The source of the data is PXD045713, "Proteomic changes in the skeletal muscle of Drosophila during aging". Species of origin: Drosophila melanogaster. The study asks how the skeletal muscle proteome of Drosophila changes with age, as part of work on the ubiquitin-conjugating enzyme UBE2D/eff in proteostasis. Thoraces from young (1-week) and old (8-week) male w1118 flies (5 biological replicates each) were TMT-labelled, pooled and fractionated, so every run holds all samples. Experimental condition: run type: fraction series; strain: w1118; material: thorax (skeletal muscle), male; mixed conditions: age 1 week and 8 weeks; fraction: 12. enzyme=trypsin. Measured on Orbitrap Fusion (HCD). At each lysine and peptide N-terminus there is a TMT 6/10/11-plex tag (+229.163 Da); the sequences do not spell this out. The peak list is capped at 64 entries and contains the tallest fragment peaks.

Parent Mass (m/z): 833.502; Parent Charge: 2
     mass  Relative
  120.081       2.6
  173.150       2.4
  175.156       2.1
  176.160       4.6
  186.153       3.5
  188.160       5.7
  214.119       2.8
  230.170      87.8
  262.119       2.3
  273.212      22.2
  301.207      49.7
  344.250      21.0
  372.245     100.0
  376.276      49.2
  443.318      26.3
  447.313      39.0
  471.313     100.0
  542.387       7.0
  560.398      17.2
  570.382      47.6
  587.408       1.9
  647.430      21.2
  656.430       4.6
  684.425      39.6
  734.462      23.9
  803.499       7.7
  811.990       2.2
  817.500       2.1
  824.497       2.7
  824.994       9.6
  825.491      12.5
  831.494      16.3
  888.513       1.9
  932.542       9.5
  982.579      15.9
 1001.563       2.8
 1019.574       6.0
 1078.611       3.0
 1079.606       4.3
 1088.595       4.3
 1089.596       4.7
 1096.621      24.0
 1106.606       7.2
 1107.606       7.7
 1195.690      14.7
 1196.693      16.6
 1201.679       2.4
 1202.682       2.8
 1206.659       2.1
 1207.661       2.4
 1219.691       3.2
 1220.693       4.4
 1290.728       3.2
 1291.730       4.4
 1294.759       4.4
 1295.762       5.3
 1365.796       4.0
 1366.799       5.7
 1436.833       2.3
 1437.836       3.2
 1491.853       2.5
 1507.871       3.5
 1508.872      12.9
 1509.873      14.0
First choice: AAVVNFTSSLAK - secure
Calculated mass: 1664.9867 Da
Matched intensity: 92%
Stretches of unproven order: none
Identified fragments: 120.081 (F immonium), 214.119 (int. VN), 230.170 (tag ion), 262.119 (int. NF), 273.212 (a1), 301.207 (b1), 344.250 (a2), 372.245 (b2), 376.276 (y1), 443.318 (a3), 447.313 (y2), 471.313 (b3), 542.387 (y3-H2O), 560.398 (y3), 570.382 (b4), 647.430 (y4), 656.430 (a5), 684.425 (b5), 734.462 (y5), 803.499 (a6), 817.500 (y6-H2O), 824.497 (precursor-H2O++), 824.994 (precursor-NH3++), 825.491 (precursor-NH3++ isotope), 831.494 (b6), 932.542 (b7), 982.579 (y7), 1001.563 (b8-H2O), 1019.574 (b8), 1078.611 (y8-H2O), 1088.595 (b9-H2O), 1089.596 (b9-H2O isotope), 1096.621 (y8), 1106.606 (b9), 1107.606 (b9 isotope), 1195.690 (y9), 1196.693 (y9 isotope), 1201.679 (b10-H2O), 1202.682 (b10-H2O isotope), 1219.691 (b10), 1220.693 (b10 isotope), 1290.728 (b11), 1291.730 (b11 isotope), 1294.759 (y10), 1295.762 (y10 isotope), 1365.796 (y11), 1366.799 (y11 isotope)